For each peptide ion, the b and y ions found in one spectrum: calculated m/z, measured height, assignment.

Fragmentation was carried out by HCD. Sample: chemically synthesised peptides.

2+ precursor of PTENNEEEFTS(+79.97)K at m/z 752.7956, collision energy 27
1407.531 240 <y11>
1306.484 390 <y10>
1191.480 270 <b10>
1177.441 310 <y9>
1090.432 440 <b9>
1063.398 190 <y8>
949.355 210 <y7>
943.364 340 <b8>
820.312 260 <y6>
685.279 280 <b6>
562.227 300 <y4>
556.236 180 <b5>
442.193 310 <b4>
415.159 190 <y3>
328.150 340 <b3>
314.111 170 <y2>
199.108 1000 <b2>
147.113 110 <y1>

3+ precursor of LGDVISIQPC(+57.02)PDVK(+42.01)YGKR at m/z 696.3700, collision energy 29
1389.694 20 <y11>
1261.636 970 <y10>
1164.583 90 <y9>
1004.552 620 <y8>
987.509 120 <y17^2>
907.500 20 <y7>
901.485 40 <y15^2>
851.951 360 <y14^2>
795.409 510 <y13^2>
792.473 120 <y6>
751.893 30 <y12^2>
695.351 130 <y11^2>
693.404 110 <y5>
631.322 1000 <y10^2>
585.324 30 <b6>
582.795 100 <y9^2>
523.299 90 <y4>
502.780 130 <y8^2>
498.292 80 <b5>
385.208 420 <b4>
360.235 50 <y3>
286.140 880 <b3>
175.119 110 <y1>
171.113 130 <b2>

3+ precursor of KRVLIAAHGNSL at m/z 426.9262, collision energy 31
782.416 41 <y8>
752.514 274 <b7>
681.477 96 <b6>
669.331 178 <y7>
610.440 82 <b5>
574.338 767 <b11^2>
530.822 1000 <b10^2>
527.257 55 <y5>
497.356 274 <b4>
473.801 562 <b9^2>
445.290 411 <b8^2>
305.724 137 <b5^2>
285.203 41 <b2>
249.182 96 <b4^2>
219.134 233 <y2>
132.102 466 <y1>
110.071 712 <H immonium>

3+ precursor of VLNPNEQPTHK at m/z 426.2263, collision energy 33
950.469 240 <y8>
853.416 290 <y7>
739.373 220 <y6>
667.341 30 <b6>
610.331 80 <y5>
538.298 20 <b5>
482.272 1000 <y4>
475.738 750 <y8^2>
427.212 50 <y7^2>
424.255 20 <b4>
385.219 140 <y3>
327.203 130 <b3>
284.172 350 <y2>
241.640 40 <y4^2>
213.160 380 <b2>
147.113 380 <y1>

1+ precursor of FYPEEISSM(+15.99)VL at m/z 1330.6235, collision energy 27
1199.529 280 <b10>
1100.460 230 <b9>
1020.492 1000 <y9>
953.425 120 <b8>
866.393 150 <b7>
794.396 50 <y7>
779.361 540 <b6>
666.277 260 <b5>
665.354 130 <y6>
552.270 90 <y5>
378.206 60 <y3>
311.139 50 <b2>

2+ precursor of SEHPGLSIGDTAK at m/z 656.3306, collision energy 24
1165.548 40 <b12>
1095.579 10 <y11>
1094.511 20 <b11>
993.464 80 <b10>
958.520 1000 <y10>
861.468 80 <y9>
821.415 20 <b8>
804.446 20 <y8>
708.331 20 <b7>
691.362 70 <y7>
621.299 60 <b6>
612.815 20 <y12^2>
604.330 30 <y6>
548.293 740 <y11^2>
547.759 10 <b11^2>
508.215 20 <b5>
491.246 40 <y5>
479.764 100 <y10^2>
451.194 20 <b4>
354.141 940 <b3>
319.198 110 <y3>
218.150 20 <y2>
217.082 20 <b2>
147.113 50 <y1>

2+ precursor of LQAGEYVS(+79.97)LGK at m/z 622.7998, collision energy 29
1003.450 770 <y9>
932.412 270 <y8>
746.348 110 <y6>
484.217 130 <y4>
317.218 70 <y3>
313.187 200 <b3>
242.150 1000 <b2>
204.134 70 <y2>
147.113 140 <y1>

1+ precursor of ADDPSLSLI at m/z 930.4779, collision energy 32
799.383 490 <b8>
686.299 1000 <b7>
629.387 490 <y6>
599.267 870 <b6>
486.183 400 <b5>
399.151 210 <b4>
302.098 660 <b3>
245.186 130 <y2>
187.071 80 <b2>

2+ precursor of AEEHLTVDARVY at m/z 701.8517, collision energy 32
1202.616 60 <y10>
1073.574 120 <y9>
936.515 740 <y8>
895.416 130 <b8>
823.431 1000 <y7>
780.389 50 <b7>
722.383 180 <y6>
681.320 80 <b6>
666.333 50 <y11^2>
623.315 200 <y5>
611.315 50 <b11^2>
601.812 120 <y10^2>
580.273 250 <b5>
561.781 100 <b10^2>
537.291 310 <y9^2>
508.288 790 <y4>
467.188 430 <b4>
437.251 30 <y3>
330.130 20 <b3>
281.150 20 <y2>
201.087 120 <b2>
182.081 100 <y1>

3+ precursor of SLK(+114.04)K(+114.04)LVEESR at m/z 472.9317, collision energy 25
974.527 20 <y7>
897.552 20 <b6>
798.483 160 <b5>
732.389 160 <y6>
685.399 110 <b4>
665.378 20 <y9^2>
619.305 820 <y5>
608.836 540 <y8^2>
520.236 1000 <y4>
513.801 20 <b7^2>
487.767 110 <y7^2>
449.279 100 <b6^2>
443.261 130 <b3>
399.745 120 <b5^2>
391.194 200 <y3>
366.698 20 <y6^2>
343.203 60 <b4^2>
310.156 70 <y5^2>
262.151 110 <y2>
260.622 20 <y4^2>
201.123 200 <b2>
175.119 50 <y1>

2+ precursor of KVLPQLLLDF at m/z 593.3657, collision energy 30
1020.645 190 <b9>
958.561 20 <y8>
905.618 300 <b8>
845.477 240 <y7>
792.534 390 <b7>
679.450 340 <b6>
620.365 20 <y5>
566.366 160 <b5>
507.281 40 <y4>
438.307 10 <b4>
396.771 120 <b7^2>
394.197 140 <y3>
341.255 790 <b3>
340.229 190 <b6^2>
283.687 50 <b5^2>
281.113 1000 <y2>
228.171 50 <b2>
166.086 790 <y1>